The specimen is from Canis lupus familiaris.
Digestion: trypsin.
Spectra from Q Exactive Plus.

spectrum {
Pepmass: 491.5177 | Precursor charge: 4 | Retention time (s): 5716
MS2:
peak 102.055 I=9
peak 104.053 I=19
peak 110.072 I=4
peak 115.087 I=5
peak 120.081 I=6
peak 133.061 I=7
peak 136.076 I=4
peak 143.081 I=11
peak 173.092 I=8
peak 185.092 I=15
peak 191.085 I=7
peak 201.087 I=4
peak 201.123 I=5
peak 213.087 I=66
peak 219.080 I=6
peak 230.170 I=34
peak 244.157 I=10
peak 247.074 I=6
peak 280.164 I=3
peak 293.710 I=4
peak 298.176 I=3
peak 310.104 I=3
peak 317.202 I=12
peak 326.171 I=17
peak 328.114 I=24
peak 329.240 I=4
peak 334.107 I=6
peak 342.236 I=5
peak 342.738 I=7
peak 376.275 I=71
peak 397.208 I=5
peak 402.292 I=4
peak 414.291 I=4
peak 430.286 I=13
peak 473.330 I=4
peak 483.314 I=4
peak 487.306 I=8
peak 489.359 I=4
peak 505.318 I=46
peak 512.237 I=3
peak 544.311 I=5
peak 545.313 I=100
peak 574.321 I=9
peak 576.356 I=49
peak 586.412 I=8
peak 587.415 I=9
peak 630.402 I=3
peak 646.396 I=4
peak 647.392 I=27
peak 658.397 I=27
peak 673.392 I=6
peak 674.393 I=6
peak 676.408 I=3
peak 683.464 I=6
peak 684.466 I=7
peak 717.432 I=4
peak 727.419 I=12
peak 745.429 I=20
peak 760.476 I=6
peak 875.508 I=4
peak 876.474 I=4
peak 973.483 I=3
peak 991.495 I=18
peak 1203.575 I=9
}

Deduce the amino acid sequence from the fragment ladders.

Precursor m/z 491.5177 at 4+ works out to 1962.042 Da neutral mass.

y ions in order from the C-terminus, measured from water plus a proton (19.018):
y1 376.275: +357.257 = K(+229.16)
y2 505.318: +129.043 = E
y3 576.356: +71.038 = A
y4 647.392: +71.036 = A
y5 760.476: +113.084 = L/I
y6 875.508: +115.032 = D
Subtract the last y ion from the whole peptide (MH+): 1087.54 = an unread stretch

From the N-terminus, the b series, with one proton (1.007) as its origin:
b1 317.202: +316.195 = S with the terminal +229.16
b2 430.286: +113.084 = L/I
b3 545.313: +115.027 = D
b4 658.397: +113.084 = L/I
b5 745.429: +87.032 = S
b6 876.474: +131.045 = M
b7 991.495: +115.021 = D
b9 1203.575: +212.080 = possibly D + P

Given the precursor mass, the b ion at 991.495 and the y ion at 875.508 break bonds that are 97.05 apart: P

The matching sequence is [TMT6plex]-SLDLSMDPDLAAEK[TMT6plex], which has a calculated mass of 1962.039 Da. The steps do not tell L from I, so the letters chosen there are not shown by the ladders.

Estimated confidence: firm
Peak identities:
| m/z | ion |
|---|---|
| 102.055 | E immonium |
| 104.053 | M immonium |
| 115.087 | AA-CO internal |
| 143.081 | AA internal |
| 173.092 | AE-CO internal |
| 185.092 | DP-CO internal |
| 191.085 | SM-CO internal |
| 201.087 | AE internal |
| 201.123 | LS internal |
| 213.087 | DP internal |
| 219.080 | SM internal |
| 230.170 | whole tag |
| 244.157 | y2-H2O++ |
| 247.074 | MD internal |
| 280.164 | y3-NH3++ |
| 317.202 | b1 |
| 326.171 | PDL internal |
| 328.114 | DPD internal |
| 334.107 | SMD internal |
| 376.275 | y1 |
| 397.208 | PDLA internal |
| 402.292 | a2 |
| 430.286 | b2 |
| 487.306 | y2-H2O |
| 505.318 | y2 |
| 545.313 | b3 |
| 576.356 | y3 |
| 630.402 | a4 |
| 647.392 | y4 |
| 658.397 | b4 |
| 717.432 | a5 |
| 727.419 | b5-H2O |
| 745.429 | b5 |
| 760.476 | y5 |
| 875.508 | y6 |
| 876.474 | b6 |
| 973.483 | b7-H2O |
| 991.495 | b7 |
| 1203.575 | b9 |
Apparently also in the isolation window: [TMT6plex]-IAC[Carbamidomethyl]VLPPLK[TMT6plex]/3 at m/z 490.32, with b2 414.291, y2 489.359, b3 574.321, y3 586.412, b4 673.392, y4 683.464